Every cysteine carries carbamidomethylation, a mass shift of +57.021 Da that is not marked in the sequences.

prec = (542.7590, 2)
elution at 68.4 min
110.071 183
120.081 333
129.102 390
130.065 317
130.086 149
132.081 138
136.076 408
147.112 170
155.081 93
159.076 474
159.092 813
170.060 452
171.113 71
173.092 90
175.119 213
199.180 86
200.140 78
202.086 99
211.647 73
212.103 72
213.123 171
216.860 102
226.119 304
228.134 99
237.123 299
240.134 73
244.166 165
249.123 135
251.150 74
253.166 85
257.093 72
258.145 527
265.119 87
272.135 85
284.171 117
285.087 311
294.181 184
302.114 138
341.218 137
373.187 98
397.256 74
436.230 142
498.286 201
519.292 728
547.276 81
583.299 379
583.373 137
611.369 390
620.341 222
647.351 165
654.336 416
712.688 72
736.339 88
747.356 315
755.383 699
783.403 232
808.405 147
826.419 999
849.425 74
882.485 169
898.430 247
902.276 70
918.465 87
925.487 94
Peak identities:
immonium F	120.081
y1-H2O	129.102
y1-NH3	130.086
immonium Y	136.076
y1	147.112
immonium W	159.092
y2	294.181
b2	302.114
int. PQF	373.187
y4	519.292
y5	620.341
y6	783.403
y7	898.430
Peptide candidates:
  WDYTPQFK | almost certain, 99%
Chemical formula: C53H69N11O14
Calculated mass: 1083.5025 Da
Matched intensity: 29%
Backbone bonds with an ion: 6 of 7
Observed mass: 1083.503 Da

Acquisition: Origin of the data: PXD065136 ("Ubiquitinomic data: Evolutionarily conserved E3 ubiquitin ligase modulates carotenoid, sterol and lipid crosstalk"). Biological source: Phaffia rhodozyma. Proteolytic enzyme: trypsin. Data were collected with HCD fragmentation on Q Exactive HF-X.